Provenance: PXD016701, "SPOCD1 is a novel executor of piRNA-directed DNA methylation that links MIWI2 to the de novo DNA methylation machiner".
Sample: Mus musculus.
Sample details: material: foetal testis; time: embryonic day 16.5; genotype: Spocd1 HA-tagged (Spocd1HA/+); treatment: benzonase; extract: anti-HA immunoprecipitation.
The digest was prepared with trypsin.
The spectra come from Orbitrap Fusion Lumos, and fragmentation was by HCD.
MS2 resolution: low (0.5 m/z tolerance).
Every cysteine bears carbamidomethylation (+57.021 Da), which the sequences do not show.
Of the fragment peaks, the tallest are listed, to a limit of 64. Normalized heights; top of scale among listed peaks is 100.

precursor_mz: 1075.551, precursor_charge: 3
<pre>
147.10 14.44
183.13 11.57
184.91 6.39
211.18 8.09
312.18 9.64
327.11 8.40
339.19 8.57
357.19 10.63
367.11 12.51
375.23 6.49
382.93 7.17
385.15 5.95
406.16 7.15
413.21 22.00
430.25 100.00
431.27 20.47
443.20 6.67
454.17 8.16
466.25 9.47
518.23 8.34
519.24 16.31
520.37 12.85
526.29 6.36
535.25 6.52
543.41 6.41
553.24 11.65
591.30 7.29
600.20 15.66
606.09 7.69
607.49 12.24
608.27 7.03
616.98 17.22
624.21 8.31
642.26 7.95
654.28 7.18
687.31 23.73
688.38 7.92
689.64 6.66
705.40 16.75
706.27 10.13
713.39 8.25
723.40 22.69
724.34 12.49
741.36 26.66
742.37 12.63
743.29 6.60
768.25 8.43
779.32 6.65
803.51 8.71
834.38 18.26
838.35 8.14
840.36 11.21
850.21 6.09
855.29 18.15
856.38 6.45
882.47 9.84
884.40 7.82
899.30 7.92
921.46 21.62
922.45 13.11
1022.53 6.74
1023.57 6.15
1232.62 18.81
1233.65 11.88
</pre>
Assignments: {"430.25": "y4", "687.31": "y7 +SGI", "834.38": "y8 +F", "921.46": "y9 +S", "1022.53": "y10 +T", "1232.62": "y12 +PL", "616.98": "y12++", "375.23": "b4", "741.36": "b8", "838.35": "b9 +P", "413.21": "y4-NH3", "526.29": "y5-NH3", "357.19": "b4-H2O", "454.17": "b5-H2O", "553.24": "b6-H2O", "713.39": "a8", "600.20": "y6 or a7", "723.40": "b8-H2O or y15++", "431.27": "y4 13C", "688.38": "y7 13C", "742.37": "b8 13C", "922.45": "y9 13C", "1233.65": "y12 13C"}
Suggested sequence: VSTSPVGLPSIDPSGNSPSAAAPLTSFSGIPGTR [90%]
PTMs: none
Molecular formula: C140H226N38O49
Intensity explained: 53%
Bond coverage: 9 of 33
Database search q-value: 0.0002
Observed mass: 3223.631 Da